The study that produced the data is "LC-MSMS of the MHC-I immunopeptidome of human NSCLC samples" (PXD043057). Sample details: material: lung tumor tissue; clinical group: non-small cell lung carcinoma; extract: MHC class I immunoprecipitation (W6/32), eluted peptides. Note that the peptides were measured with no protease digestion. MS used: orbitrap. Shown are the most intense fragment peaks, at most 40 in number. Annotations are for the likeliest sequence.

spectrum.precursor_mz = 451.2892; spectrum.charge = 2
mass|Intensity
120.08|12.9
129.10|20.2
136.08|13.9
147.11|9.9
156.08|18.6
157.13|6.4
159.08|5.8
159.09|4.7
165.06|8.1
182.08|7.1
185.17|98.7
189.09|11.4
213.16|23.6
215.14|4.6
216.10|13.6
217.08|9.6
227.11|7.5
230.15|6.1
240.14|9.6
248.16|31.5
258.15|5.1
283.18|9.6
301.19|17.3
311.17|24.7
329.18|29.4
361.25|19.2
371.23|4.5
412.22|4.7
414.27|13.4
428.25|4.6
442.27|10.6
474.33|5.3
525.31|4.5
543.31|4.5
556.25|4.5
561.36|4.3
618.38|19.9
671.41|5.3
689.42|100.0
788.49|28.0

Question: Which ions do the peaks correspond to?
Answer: y1-H2O at 129.10, y1 at 147.11, a2 at 185.17, b2 at 213.16, int IT at 215.14, int AGS at 216.10, y2-H2O at 230.15, int GSL-H2O at 240.14, y2 at 248.16, int GSL at 258.15, int AGSL at 329.18, y3 at 361.25, int GSLI at 371.23, b5 at 428.25, y4 at 474.33, y5 at 561.36, y6 at 618.38, y7-H2O at 671.41, y7 at 689.42, y8 at 788.49

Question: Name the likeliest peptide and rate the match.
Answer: IVAGSLITK
Reliability: confident